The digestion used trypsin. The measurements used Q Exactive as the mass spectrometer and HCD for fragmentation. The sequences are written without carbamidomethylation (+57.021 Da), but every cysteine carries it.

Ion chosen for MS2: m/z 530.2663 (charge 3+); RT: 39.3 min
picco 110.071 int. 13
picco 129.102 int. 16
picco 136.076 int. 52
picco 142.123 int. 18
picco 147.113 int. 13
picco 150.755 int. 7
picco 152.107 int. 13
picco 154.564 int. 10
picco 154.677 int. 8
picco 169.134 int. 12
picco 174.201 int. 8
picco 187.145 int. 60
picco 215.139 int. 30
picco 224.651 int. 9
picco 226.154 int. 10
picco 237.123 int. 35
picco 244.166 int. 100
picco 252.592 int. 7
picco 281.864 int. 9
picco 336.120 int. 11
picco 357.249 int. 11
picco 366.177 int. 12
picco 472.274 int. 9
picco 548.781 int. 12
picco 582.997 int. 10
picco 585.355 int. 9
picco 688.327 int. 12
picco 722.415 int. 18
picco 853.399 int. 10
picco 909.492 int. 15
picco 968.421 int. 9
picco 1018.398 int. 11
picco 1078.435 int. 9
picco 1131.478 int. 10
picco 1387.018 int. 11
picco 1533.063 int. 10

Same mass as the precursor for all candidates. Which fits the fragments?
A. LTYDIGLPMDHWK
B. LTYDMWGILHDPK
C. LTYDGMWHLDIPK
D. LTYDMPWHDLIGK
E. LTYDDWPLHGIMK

Candidate C.

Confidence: confident, 99%
Peak annotations: 244.17 y2; 187.15 a2; 136.08 immonium Y; 215.14 b2; 722.42 y6; 129.10 y1-H2O; 147.11 y1; 110.07 immonium H; 548.78 y9^2; 366.18 int HLD; 357.25 y3; 336.12 int YDG; 226.15 y2-H2O; 472.27 y4; 585.36 y5